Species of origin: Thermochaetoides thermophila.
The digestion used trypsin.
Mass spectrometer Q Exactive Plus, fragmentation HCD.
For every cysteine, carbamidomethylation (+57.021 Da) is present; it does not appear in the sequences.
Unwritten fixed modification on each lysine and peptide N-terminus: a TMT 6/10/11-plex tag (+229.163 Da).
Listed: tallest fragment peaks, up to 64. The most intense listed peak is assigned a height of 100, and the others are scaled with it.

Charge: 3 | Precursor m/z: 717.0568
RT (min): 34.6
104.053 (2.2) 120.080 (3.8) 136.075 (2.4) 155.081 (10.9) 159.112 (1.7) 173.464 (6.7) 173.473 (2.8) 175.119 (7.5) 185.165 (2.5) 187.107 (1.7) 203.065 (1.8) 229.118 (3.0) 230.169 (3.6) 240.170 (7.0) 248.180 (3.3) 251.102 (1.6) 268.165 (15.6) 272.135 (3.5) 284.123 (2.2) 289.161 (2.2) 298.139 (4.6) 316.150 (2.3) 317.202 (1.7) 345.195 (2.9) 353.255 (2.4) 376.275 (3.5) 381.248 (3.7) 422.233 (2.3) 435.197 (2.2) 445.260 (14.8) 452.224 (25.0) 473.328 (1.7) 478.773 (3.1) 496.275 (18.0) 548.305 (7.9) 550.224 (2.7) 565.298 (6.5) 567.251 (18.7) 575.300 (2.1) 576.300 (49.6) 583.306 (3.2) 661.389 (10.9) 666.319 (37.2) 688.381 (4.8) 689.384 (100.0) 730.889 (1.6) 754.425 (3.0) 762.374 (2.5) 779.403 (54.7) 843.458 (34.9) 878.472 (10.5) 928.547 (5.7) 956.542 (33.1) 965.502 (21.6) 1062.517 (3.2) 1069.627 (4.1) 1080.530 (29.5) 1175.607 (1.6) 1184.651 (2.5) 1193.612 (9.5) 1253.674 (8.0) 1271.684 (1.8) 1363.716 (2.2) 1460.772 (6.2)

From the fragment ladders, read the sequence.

With m/z 717.0568 and charge 3+, the precursor has a neutral mass of 2148.149 Da.

Series: y; read from: C-terminus; start: water plus a proton (19.018):
y1 175.119: +156.101 = R
y2 289.161: +114.042 = N
y3 452.224: +163.063 = Y
y4 567.251: +115.027 = D
y5 666.319: +99.068 = V
y6 779.403: +113.084 = L/I
y7 878.472: +99.069 = V
y8 965.502: +87.030 = S
y9 1080.530: +115.028 = D
y10 1193.612: +113.082 = L/I
y12 1363.716: +170.104 = a gap that could be A + V, or G + L/I
y13 1460.772: +97.056 = P
MH+ exceeds the last y ion by 688.38, corresponding to residues not identified by this step

b series (read from the N-terminus; start 1.007, a proton):
b1 317.202: +316.195 = S with the terminal +229.16
b2 445.260: +128.058 = Q
b3 576.300: +131.040 = M
b4 689.384: +113.084 = L/I
b6 843.458: +154.074 = a gap that could be G + P
b7 956.542: +113.084 = L/I
b8 1069.627: +113.085 = L/I
b9 1184.651: +115.024 = D
b10 1271.684: +87.033 = S

Across the two ladders, b 843.458 to the complement of y 1363.716: 57.01 = G

The peptide matched here is SQMIPGLLDSVLVDYNR; its mass is calculated as 2148.145 Da. The ladders do not distinguish L from I.

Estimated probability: 0.99
What each peak is:
175.119 → y1
289.161 → y2
452.224 → y3
567.251 → y4
666.319 → y5
779.403 → y6
878.472 → y7
965.502 → y8
1080.530 → y9
1193.612 → y10
1363.716 → y12
1460.772 → y13
730.889 → y13^2+
317.202 → b1
445.260 → b2
576.300 → b3
689.384 → b4
843.458 → b6
956.542 → b7
1069.627 → b8
1184.651 → b9
1271.684 → b10
272.135 → y2-17
435.197 → y3-17
550.224 → y4-17
762.374 → y6-17
1062.517 → y9-18
1175.607 → y10-18
1253.674 → b10-18
548.305 → a3
661.389 → a4
928.547 → a7
155.081 → internal PG
159.112 → internal SV-28
187.107 → internal SV
203.065 → internal DS
229.118 → internal LD
268.165 → internal IPG
298.139 → internal LDS-18
316.150 → internal LDS
381.248 → internal IPGL
496.275 → internal PGLLD
583.306 → internal PGLLDS
104.053 → imm(M)
136.075 → imm(Y)
230.169 → intact tag